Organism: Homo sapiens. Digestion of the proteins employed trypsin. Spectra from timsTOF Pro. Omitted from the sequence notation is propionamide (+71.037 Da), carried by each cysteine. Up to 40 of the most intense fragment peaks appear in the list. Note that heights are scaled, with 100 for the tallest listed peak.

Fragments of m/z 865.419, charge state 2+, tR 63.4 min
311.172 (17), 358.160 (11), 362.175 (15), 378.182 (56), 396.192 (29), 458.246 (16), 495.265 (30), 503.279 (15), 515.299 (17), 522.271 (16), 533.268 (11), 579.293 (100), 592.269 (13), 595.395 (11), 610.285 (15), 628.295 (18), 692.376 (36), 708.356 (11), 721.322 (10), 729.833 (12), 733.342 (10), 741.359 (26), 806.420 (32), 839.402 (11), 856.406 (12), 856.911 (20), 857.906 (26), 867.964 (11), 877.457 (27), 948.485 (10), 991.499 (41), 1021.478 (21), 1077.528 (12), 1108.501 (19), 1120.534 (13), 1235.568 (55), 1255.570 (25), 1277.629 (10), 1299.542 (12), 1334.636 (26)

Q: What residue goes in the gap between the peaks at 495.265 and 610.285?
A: It works out to 115.020, which fits aspartate (D) (residue mass 115.027).

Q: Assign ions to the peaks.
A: 522.271 [y(4)+], 579.293 [y(5)+ +G], 692.376 [y(6)+ +L], 806.420 [y(7)+ +N], 877.457 [y(8)+ +A], 991.499 [y(9)+ +N], 1120.534 [y(10)+ +E], 1235.568 [y(11)+ +D], 1334.636 [y(12)+ +V], 741.359 [y(13)++ +F], 396.192 [b(3)+ +FTF], 495.265 [b(4)+ +V], 610.285 [b(5)+ +D], 378.182 [b(3)-H2O+], 721.322 [b(6)-H2O+], 856.406 [prec-H2O++], 856.911 [prec-H2O++ 13C]

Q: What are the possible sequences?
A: FTFVDENANLGTVM(ox)R (99%)
Another precursor seems to contribute: NITFFSTNCVEGTAR (2+, m/z 865.91): 533.268 [y(5)+], 1021.478 [y(9)+], 1108.501 [y(10)+], 1255.570 [y(11)+]